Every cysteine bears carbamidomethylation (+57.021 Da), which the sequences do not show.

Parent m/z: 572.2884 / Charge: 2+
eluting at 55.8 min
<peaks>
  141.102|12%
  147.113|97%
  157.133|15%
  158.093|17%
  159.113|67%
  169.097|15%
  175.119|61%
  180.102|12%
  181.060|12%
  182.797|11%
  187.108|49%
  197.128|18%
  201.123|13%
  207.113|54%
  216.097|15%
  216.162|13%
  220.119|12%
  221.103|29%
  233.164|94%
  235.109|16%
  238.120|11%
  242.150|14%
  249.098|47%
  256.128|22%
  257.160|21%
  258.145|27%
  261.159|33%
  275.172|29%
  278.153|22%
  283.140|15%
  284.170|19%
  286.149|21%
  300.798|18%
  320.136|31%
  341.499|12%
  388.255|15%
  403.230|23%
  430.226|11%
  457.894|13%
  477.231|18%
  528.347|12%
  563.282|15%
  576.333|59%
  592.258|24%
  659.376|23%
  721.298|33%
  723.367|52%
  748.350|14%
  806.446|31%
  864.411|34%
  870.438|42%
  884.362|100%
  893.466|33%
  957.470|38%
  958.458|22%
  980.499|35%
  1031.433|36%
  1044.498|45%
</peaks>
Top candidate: VSSFM[Oxidation]STLQK (0.99)
Modifications: oxidation on M5 | Theoretical neutral mass: 1142.5642 Da | Error: -1.7 ppm | Share of listed intensity explained: 41% | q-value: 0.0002 | Protein match: Apolipoprotein A-IV (Apoa4, P02651) | Location: 351-360 | Protein's organism: Rattus norvegicus | Precursor neutral mass: 1142.562 Da
Fragment annotation:
  147.11 y(1)
  275.17 y(2)
  388.26 y(3)
  576.33 y(5)
  723.37 y(6)
  870.44 y(7)
  957.47 y(8)
  1044.50 y(9)
  187.11 b(2)
  257.16 y(2)-H2O
  258.15 y(2)-NH3
  659.38 y(6)-CH4SO
  893.47 y(8)-CH4SO
  980.50 y(9)-CH4SO
  169.10 b(2)-H2O
  256.13 b(3)-H2O
  159.11 a(2)
  563.28 parent-H2O^2+
  430.23 internal STLQ

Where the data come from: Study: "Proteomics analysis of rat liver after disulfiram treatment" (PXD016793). The sample derives from Rattus norvegicus. Recorded for this sample: strain: Sprague-Dawley; material: liver; treatment: none (standard diet alone); dose: 0 mg/kg body weight; medium: standard diet; time: 12 weeks. The digestion used trypsin. Fragment spectra were generated by HCD and measured on Q Exactive.